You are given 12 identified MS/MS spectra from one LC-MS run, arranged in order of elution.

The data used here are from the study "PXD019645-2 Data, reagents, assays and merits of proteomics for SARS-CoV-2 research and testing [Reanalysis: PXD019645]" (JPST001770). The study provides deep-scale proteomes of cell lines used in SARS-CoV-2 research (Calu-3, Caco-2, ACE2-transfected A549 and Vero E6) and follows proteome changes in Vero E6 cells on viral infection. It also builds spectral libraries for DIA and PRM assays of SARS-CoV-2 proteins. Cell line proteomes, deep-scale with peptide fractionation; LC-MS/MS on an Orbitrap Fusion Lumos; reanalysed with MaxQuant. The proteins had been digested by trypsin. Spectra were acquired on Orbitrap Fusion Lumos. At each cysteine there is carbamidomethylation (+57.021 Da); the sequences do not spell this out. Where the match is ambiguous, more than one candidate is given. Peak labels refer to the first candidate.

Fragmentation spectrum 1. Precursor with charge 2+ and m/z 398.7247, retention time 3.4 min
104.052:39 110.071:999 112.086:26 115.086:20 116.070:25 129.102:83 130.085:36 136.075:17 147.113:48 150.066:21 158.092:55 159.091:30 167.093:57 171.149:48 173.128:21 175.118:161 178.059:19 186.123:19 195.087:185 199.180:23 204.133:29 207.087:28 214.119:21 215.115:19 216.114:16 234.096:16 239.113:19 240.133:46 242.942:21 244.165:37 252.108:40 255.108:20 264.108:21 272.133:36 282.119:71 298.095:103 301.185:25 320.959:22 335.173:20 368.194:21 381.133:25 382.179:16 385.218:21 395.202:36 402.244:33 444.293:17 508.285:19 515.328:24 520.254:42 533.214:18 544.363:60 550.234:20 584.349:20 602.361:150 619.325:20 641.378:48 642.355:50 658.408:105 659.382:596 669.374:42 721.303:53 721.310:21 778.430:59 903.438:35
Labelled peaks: y1 175.118, y3 402.244, y4 515.328, y5 602.361, y6 659.382, b2 195.087, b3 282.119, b4 395.202, b5 508.285, y1-NH3 158.092, y2-NH3 272.133, y3-NH3 385.218, y5-H2O 584.349, y6-NH3 642.355, b3-H2O 264.108, a2 167.093, imm. H 110.071, imm. R-NH3 112.086
ID: HGSILNR - very high
Calculated mass: 795.4351 Da
Bond coverage: 6 of 6
Residues whose order the peaks leave open: none

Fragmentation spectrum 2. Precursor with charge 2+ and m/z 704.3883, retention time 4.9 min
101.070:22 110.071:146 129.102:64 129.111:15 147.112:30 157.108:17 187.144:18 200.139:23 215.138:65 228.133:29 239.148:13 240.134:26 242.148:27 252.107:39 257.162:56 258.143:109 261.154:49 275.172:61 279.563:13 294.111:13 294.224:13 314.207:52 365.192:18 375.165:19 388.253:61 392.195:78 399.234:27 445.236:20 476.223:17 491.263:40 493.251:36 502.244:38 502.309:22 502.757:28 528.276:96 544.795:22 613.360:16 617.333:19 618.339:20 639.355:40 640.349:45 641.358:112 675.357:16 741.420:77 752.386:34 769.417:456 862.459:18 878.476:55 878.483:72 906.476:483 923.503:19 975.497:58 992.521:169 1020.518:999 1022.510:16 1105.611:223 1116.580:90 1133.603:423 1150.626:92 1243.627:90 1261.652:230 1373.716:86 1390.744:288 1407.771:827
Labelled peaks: y1 147.112, y2 275.172, y3 388.253, y5 639.355, b3 399.234, b4 528.276, b5 641.358, b6 769.417, b7 906.476, b8 1020.518, b9 1133.603, b10 1261.652, y1-H2O 129.102, y2-H2O 257.162, y2-NH3 258.143, y8-NH3 992.521, y10-H2O 2+ 617.333, b6-NH3 752.386, b8-NH3 2+ 502.244, b9-NH3 1116.580, a5 613.360, a6 741.420, a7 878.483, a9 1105.611, parent 1407.771, int NL-CO 200.139, int NL 228.133, int LQ 242.148, int HN 252.107, int HNL 365.192, int LQHN 493.251, imm. Q 101.070, imm. H 110.071
ID: RIEELQHNLQK - very high
Calculated mass: 1406.7630 Da
Bond coverage: 8 of 10
Residues whose order the peaks leave open: R1-E3

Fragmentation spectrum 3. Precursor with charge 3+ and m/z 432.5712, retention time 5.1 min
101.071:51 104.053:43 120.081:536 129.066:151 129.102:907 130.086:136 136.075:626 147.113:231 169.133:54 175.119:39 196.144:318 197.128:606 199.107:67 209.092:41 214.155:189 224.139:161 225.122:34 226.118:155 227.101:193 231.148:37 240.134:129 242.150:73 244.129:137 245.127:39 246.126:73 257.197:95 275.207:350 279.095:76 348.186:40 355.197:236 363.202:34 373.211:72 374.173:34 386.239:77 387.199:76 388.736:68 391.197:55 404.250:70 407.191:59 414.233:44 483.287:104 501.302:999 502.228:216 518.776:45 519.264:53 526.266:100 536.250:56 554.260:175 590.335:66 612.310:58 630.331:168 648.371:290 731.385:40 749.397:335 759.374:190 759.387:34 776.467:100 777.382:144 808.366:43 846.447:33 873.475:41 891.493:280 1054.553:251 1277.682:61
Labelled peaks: y1 147.113, y2 275.207, y3 404.250, y4 501.302, y5 648.371, y6 776.467, y6 2+ 388.736, y7 891.493, y8 1054.553, b2 242.150, y1-H2O 129.102, y1-NH3 130.086, y2-H2O 257.197, y3-H2O 386.239, y4-H2O 483.287, y7-H2O 873.475, y8-H2O 2+ 518.776, y8-NH3 2+ 519.264, b2-H2O 224.139, b2-NH3 225.122, b3-H2O 387.199, b4-H2O 502.228, a1 101.071, a2 214.155, int PE-CO 199.107, int PE-H2O 209.092, int PE 227.101, int DK 244.129, int FP 245.127, int YD 279.095, int PEK 355.197, int FPE 374.173, int DKF 391.197, int YDK 407.191, int YDKF 554.260, imm. F 120.081, imm. Y 136.075
ID: QIYDKFPEKK - very high
Calculated mass: 1294.6921 Da
Bond coverage: 8 of 9
Residues whose order the peaks leave open: Q1-I2

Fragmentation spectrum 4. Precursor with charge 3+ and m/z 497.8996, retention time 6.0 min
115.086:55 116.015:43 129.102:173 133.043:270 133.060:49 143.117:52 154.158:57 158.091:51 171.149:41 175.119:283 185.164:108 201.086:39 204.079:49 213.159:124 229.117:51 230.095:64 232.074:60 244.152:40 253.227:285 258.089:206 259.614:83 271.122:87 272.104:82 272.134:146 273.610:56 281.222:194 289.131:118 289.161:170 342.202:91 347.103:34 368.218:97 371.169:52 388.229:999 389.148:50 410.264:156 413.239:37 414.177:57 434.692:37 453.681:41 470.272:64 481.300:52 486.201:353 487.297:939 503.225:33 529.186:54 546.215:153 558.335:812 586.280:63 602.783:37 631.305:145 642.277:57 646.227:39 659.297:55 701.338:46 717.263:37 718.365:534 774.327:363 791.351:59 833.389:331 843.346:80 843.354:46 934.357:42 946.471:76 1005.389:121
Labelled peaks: y1 175.119, y2 289.161, y3 388.229, y4 487.297, y4 2+ 244.152, y5 558.335, y6 718.365, y7 833.389, y8 946.471, b2 289.131, b4 546.215, b4 2+ 273.610, b5 659.297, b6 774.327, b7 934.357, b8 1005.389, y1-NH3 158.091, y2-NH3 272.134, y4-NH3 470.272, y6-NH3 701.338, b2-H2O 271.122, b2-NH3 272.104, b4-NH3 529.186, b5-NH3 642.277, a1 133.043, a5 631.305, int CA-CO 204.079, int LD 229.117, int PC-CO 230.095, int CA 232.074, int PC 258.089, int DCA 347.103, int CLD 389.148, int PCLD 486.201, int PCLDC 646.227, int PCLDCA 717.263
ID: CKPCLDCAVVNR - very high
Calculated mass: 1490.6792 Da
Bond coverage: 9 of 11
Residues whose order the peaks leave open: C1-K2, P3-C4

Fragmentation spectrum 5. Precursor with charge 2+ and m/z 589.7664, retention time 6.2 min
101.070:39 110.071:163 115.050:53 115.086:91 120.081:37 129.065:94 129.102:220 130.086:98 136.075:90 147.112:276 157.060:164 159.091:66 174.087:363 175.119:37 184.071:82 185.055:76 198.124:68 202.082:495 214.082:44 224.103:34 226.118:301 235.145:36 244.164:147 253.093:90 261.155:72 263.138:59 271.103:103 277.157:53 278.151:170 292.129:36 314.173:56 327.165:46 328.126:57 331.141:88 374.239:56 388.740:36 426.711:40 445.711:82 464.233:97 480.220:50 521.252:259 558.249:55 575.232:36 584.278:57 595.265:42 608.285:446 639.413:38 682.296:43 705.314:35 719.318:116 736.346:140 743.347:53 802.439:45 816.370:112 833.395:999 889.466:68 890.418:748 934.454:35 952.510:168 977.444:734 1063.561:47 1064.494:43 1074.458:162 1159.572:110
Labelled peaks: y1 147.112, y2 278.151, y3 464.233, y4 521.252, y5 608.285, y6 736.346, y7 833.395, y8 890.418, y8 2+ 445.711, y9 977.444, b2 202.082, y1-H2O 129.102, y1-NH3 130.086, y6-NH3 719.318, y7-NH3 816.370, y9-H2O 2+ 480.220, b2-H2O 184.071, b2-NH3 185.055, b3-H2O 271.103, b4-H2O 328.126, a2 174.087, int PQ-CO 198.124, int PQ 226.118, int SGW 331.141, imm. Q 101.070, imm. W 159.091
ID: NSSGPQSGWMK - very high
Calculated mass: 1177.5186 Da
Bond coverage: 9 of 10
Residues whose order the peaks leave open: N1-S2

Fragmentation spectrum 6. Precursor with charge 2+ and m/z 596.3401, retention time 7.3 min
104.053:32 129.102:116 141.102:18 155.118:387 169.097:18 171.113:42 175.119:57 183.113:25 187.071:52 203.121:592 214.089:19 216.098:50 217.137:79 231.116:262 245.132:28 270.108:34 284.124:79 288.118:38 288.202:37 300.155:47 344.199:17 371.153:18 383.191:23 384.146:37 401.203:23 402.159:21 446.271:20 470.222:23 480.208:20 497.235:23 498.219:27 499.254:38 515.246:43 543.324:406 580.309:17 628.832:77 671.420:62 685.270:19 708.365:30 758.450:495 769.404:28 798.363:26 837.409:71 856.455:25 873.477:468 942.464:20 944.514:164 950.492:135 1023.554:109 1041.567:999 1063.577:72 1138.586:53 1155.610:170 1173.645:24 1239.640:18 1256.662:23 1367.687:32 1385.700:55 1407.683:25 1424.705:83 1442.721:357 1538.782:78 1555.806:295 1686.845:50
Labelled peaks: y1 175.119, y2 288.202, y4 580.309, y5 708.365, y6 837.409, y7 950.492, y8 1063.577
ID: KLIEQYELR - high
Calculated mass: 1190.6659 Da
Bond coverage: 7 of 8
Residues whose order the peaks leave open: Y6-E7

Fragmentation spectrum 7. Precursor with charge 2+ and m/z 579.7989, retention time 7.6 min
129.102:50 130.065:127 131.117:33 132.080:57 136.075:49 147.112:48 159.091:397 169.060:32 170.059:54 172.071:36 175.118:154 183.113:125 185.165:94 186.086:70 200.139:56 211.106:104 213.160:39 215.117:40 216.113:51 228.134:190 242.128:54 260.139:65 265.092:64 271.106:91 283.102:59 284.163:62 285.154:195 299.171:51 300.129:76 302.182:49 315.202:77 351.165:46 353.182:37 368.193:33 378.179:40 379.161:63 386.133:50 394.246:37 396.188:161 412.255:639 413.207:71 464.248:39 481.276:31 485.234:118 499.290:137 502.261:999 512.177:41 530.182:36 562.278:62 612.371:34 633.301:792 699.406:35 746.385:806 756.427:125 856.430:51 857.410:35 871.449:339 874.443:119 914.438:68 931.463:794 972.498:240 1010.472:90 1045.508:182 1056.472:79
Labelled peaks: y1 175.118, y4 502.261, y5 633.301, y6 746.385, y7 874.443, y8 931.463, y9 1045.508, b2 228.134, b3 285.154, y4-NH3 485.234, y7-H2O 856.430, y7-NH3 857.410, y8-NH3 914.438, b2-NH3 211.106, b4-NH3 396.188, a2 200.139, int NG 172.071, int GQ 186.086, int GQL 299.171, int NGQ 300.129
ID: LNGQLMPTER - very high
Calculated mass: 1157.5863 Da
Bond coverage: 7 of 9
Residues whose order the peaks leave open: P7-E9

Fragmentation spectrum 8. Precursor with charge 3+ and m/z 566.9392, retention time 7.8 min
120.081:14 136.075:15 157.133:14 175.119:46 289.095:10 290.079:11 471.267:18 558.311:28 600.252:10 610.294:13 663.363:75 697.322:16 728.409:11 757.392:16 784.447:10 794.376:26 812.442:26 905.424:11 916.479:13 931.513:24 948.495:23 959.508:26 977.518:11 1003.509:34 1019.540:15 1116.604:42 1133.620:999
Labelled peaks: y1 175.119, y5 610.294, y6 697.322, y7 794.376, b8 905.424, imm. F 120.081
ID: KGFTNLDEPSNFSSR - high
Calculated mass: 1697.8009 Da
Bond coverage: 4 of 14
Residues whose order the peaks leave open: K1-E8, N11-S14

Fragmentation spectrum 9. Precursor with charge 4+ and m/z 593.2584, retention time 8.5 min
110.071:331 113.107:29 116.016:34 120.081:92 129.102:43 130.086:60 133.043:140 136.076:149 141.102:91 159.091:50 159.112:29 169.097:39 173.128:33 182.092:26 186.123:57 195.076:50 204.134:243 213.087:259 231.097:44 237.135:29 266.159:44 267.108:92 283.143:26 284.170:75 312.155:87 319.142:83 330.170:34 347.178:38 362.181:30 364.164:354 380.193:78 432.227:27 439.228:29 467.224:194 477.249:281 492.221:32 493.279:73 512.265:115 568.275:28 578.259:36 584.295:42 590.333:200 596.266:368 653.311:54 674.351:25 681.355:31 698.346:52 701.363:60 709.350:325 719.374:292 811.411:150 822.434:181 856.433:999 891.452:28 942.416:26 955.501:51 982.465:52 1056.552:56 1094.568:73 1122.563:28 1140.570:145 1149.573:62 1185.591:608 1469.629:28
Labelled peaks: y2 284.170, y4 512.265, y5 698.346, y7 942.416, b3 347.178, y1-H2O 129.102, y1-NH3 130.086, y11-H2O 1469.629, b2-H2O 182.092, b4-H2O 492.221, imm. H 110.071, imm. F 120.081, imm. C(cam) 133.043, imm. Y 136.076, imm. W 159.091
ID: QAFYCNVECQKEDWPMHK - high
Calculated mass: 2369.0027 Da
Bond coverage: 5 of 17
Residues whose order the peaks leave open: Q1-F3, Y4-K11, E12-D13, P15-M16, H17-K18

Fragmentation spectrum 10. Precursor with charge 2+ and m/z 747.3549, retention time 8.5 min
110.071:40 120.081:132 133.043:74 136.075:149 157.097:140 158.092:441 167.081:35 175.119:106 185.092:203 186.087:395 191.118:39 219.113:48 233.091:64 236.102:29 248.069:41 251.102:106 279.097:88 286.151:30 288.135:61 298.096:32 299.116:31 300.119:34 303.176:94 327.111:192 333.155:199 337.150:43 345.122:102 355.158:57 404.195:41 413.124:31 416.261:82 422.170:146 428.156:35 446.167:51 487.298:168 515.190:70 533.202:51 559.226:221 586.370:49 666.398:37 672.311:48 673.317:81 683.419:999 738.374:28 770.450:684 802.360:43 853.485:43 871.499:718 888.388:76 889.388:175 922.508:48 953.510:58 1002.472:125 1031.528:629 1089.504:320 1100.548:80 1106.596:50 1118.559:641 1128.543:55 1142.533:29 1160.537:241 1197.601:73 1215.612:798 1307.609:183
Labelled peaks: y1 175.119, y2 303.176, y3 416.261, y4 487.298, y5 586.370, y6 683.419, y7 770.450, y8 871.499, y9 1031.528, y10 1118.559, y11 1215.612, b2 279.097, y1-NH3 158.092, y2-NH3 286.151, y6-NH3 666.398, y8-H2O 853.485, y10-H2O 1100.548, y11-H2O 1197.601, a2 251.102, int PS-CO 157.097, int PS-H2O 167.081, int PS 185.092, int SC 248.069, int DPS 300.119, int PSC-H2O 327.111, int PSC 345.122, int PSCT 446.167, int PSCTS 533.202, imm. C(cam) 133.043, imm. Y 136.075
ID: YDPSCTSPVALQR - very high
Calculated mass: 1492.6980 Da
Bond coverage: 11 of 12
Residues whose order the peaks leave open: Y1-D2

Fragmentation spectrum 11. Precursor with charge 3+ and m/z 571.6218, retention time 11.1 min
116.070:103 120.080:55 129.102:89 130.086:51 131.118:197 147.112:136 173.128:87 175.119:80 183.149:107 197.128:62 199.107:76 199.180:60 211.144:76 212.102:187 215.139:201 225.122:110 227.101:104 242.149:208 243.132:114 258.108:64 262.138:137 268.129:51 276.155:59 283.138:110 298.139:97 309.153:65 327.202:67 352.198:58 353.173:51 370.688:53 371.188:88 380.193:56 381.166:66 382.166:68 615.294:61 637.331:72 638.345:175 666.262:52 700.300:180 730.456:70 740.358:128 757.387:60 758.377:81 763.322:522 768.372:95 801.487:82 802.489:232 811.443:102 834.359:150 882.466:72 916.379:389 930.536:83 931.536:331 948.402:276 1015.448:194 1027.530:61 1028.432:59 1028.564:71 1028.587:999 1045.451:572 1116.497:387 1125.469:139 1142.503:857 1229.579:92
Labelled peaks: y1 147.112, y2 262.138, y5 700.300, y7 916.379, y8 1015.448, y9 1116.497, y10 1229.579, y10 2+ 615.294, b2 242.149, b3 371.188, y1-H2O 129.102, y1-NH3 130.086, b2-NH3 225.122
ID: LQELLTVSEHWDDK - very high
Calculated mass: 1711.8417 Da
Bond coverage: 9 of 13
Residues whose order the peaks leave open: L1-Q2, S8-E9, H10-D12

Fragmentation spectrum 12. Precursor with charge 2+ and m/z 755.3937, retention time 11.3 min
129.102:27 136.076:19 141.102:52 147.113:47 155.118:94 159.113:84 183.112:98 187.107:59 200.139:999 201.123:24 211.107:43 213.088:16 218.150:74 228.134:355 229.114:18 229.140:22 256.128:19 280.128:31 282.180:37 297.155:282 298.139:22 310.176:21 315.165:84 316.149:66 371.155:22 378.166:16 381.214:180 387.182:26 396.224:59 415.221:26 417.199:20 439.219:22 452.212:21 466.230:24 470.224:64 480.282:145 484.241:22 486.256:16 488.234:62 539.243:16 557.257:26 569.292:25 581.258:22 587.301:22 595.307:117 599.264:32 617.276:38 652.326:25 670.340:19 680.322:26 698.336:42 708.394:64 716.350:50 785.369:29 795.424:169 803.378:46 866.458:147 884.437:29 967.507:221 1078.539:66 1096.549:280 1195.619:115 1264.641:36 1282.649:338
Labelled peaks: y1 147.113, y2 218.150, y3 381.214, y4 480.282, y5 595.307, y6 708.394, y7 795.424, y8 866.458, y9 967.507, y10 1096.549, y11 1195.619, y12 1282.649, b2 228.134, b3 315.165, y1-H2O 129.102, y2-NH3 201.123, y10-H2O 1078.539, y12-H2O 1264.641, b2-NH3 211.107, b3-H2O 297.155, b3-NH3 298.139, b4-H2O 396.224, b7-NH3 698.336, b8-NH3 785.369, a2 200.139, int SV-CO 159.113, int SV 187.107, int SVE 316.149, int DVY 378.166, int SLDV 415.221, int SVET 417.199, imm. Y 136.076
ID: NISVETASLDVYAK - very high
Calculated mass: 1508.7722 Da
Bond coverage: 12 of 13
Residues whose order the peaks leave open: N1-I2